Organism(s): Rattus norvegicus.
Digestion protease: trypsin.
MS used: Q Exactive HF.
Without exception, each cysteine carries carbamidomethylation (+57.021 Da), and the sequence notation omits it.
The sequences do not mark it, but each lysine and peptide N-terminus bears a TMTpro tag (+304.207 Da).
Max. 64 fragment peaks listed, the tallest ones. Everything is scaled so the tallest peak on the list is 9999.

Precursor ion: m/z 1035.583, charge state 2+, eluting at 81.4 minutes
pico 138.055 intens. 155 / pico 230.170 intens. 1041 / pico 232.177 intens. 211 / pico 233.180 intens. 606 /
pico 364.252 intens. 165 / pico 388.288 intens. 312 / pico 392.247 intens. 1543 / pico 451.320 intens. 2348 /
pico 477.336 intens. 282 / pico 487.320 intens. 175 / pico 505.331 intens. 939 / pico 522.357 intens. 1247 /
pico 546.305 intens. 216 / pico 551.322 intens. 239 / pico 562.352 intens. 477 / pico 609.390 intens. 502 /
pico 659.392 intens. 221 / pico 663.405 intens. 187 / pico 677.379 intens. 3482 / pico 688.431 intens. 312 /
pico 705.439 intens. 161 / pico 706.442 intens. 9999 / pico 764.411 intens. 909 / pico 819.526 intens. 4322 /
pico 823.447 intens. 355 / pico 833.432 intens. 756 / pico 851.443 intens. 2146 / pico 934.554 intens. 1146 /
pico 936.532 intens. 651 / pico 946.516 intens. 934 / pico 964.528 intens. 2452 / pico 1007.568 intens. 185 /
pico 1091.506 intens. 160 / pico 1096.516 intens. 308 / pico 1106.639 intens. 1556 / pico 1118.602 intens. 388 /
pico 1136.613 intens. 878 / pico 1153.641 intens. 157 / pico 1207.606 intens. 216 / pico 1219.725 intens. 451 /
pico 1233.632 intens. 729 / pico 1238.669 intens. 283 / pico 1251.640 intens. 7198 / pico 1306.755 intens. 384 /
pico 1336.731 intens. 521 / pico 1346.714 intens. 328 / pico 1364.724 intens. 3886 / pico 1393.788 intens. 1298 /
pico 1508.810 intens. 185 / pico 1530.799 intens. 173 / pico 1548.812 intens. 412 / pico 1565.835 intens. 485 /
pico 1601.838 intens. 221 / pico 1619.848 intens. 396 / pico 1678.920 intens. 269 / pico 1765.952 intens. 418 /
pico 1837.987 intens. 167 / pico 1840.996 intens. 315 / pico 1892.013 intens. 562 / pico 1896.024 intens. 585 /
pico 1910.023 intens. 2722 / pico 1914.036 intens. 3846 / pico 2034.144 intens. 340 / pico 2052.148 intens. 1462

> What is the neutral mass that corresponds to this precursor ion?
A neutral mass of 2069.151 Da follows from (m/z − 1.00728) × 2.

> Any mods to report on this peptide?
No, nothing to report.

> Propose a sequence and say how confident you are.
SLGDSSLATDLPSAK
Probability correct: 0.99
Runners-up: n/a

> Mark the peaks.
- y1, 451.320
- y2, 522.357
- y3, 609.390
- y4, 706.442
- y5, 819.526
- y6, 934.554
- y8, 1106.639
- y9, 1219.725
- y10, 1306.755
- y11, 1393.788
- y12, 1508.810
- y13, 1565.835
- y14, 1678.920
- b1, 392.247
- b2, 505.331
- b3, 562.352
- b4, 677.379
- b5, 764.411
- b6, 851.443
- b7, 964.528
- b9, 1136.613
- b10, 1251.640
- b11, 1364.724
- b13, 1548.812
- b14, 1619.848
- y4-H2O, 688.431
- b2-H2O, 487.320
- b6-H2O, 833.432
- b7-H2O, 946.516
- b9-H2O, 1118.602
- b10-H2O, 1233.632
- b11-H2O, 1346.714
- b13-H2O, 1530.799
- b14-H2O, 1601.838
- a1, 364.252
- a2, 477.336
- a6, 823.447
- a7, 936.532
- a11, 1336.731

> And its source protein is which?
Ankyrin 2 (Ank2, F1M5N3), residues 3938 to 3952.

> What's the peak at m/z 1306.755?
It is y10 at m/z 1306.755: the last 10 residues (SLATDLPSAK), charge 1+.

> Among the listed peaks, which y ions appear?
y1, y2, y3, y4, y5, y6, y8, y9, y10, y11, y12, y13 and y14.

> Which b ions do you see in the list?
b1, b2, b3, b4, b5, b6, b7, b9, b10, b11, b13 and b14.